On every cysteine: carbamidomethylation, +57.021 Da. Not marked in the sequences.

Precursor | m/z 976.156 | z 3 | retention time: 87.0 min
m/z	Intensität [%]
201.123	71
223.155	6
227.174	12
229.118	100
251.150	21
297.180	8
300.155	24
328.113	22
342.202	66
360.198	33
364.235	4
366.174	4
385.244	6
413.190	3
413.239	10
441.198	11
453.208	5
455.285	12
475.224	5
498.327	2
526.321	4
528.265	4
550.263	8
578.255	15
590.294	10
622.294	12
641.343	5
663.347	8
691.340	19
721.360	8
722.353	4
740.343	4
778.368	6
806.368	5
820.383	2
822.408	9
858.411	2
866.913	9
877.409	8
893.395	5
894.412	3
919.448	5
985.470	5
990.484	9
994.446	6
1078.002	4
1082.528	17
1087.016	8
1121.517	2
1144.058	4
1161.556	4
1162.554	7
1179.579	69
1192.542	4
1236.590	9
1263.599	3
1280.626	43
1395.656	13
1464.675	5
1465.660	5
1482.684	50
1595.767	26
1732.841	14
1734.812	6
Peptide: DLLLADLPDDIHLSDTPPYTVFDANR (0.99)
Matched intensity: 88%
Bond coverage: 19 of 25
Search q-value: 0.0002
Neutral mass: 2925.446 Da
Order taken from the database: D1-L2, P8-I11, A24-R26
Peak labels: y3 +ANR = 360.198 | y4 +D = 475.224 | y5 +F = 622.294 | y6 +V = 721.360 | y7 +T = 822.408 | y8 +Y = 985.470 | y9 +P = 1082.528 | y10 +P = 1179.579 | y10++ = 590.294 | y11 +T = 1280.626 | y12 +D = 1395.656 | y13 +S = 1482.684 | y14 +L = 1595.767 | y15 +H = 1732.841 | y15++ = 866.913 | y19++ = 1087.016 | y22++ +ADL = 1236.590 | b2 +DL = 229.118 | b3 +L = 342.202 | b4 +L = 455.285 | b5 +A = 526.321 | b6 +D = 641.343 | y10-H2O = 1161.556 | y10-NH3 = 1162.554 | y11-NH3 = 1263.599 | y13-H2O = 1464.675 | y13-NH3 = 1465.660 | y15-NH3++ = 858.411 | y19-H2O++ = 1078.002 | y21-NH3++ = 1192.542 | a2 = 201.123 | a5 = 498.327 | int IH-CO = 223.155 | int LL = 227.174 | int IH = 251.150 | int LAD = 300.155 | int PDD = 328.113 | int IHL = 364.235 | int DIH = 366.174 | int LLAD = 413.239 | int DLPD = 441.198 | int HLSD = 453.208 | int PDDIH = 578.255 | int PDDIHL = 691.340

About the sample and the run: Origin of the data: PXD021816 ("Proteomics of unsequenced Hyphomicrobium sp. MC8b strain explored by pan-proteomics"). The sample was prepared from Hyphomicrobium sp. MC8b. Conditions of this sample: strain: MC8b; material: cells; medium: mineral minimal medium; time: exponential phase; genome: PRJEB40967. Proteins were proteolysed with trypsin. Instrument | Q Exactive HF.